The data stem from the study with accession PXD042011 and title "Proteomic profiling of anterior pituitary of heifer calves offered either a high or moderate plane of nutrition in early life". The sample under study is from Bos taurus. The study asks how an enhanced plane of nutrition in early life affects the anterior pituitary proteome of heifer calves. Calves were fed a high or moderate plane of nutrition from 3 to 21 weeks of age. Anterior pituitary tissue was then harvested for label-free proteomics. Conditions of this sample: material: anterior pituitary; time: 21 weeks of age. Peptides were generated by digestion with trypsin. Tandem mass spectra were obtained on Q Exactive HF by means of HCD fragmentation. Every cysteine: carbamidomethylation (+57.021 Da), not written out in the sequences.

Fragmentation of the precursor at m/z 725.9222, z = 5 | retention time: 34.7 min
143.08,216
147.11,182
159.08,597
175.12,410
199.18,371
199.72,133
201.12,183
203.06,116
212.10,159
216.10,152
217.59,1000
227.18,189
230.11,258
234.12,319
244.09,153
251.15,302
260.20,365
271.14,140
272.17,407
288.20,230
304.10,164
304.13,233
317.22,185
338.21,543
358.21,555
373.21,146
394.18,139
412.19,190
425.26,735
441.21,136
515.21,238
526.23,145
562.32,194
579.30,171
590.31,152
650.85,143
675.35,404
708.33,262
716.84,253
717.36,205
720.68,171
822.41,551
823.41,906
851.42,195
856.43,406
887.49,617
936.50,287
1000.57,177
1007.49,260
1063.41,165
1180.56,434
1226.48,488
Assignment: TGACM[Oxidation]CRPNTQGSTCSEPAQDHYLPDLHHLR (high)
Chemical formula: C147H229N49O51S4
Error: +0.9 ppm
Cleavages seen: 11 of 30
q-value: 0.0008
Protein match: Laminin subunit alpha-5 (LAMA5, A0A3Q1MA79)
Protein positions: 840-870
Species: Bos taurus
Fragment ions:
- y3, 425.26
- y7, 887.49
- b2, 159.08
- y5++, 338.21
- y1, 175.12
- y14++, 856.43
- b3, 230.11
- y2, 288.20
- y4, 562.32
- internal PAQD, 412.19
- y8, 1000.57
- b3-H2O, 212.10
- y10++, 650.85
- internal PNTQ, 441.21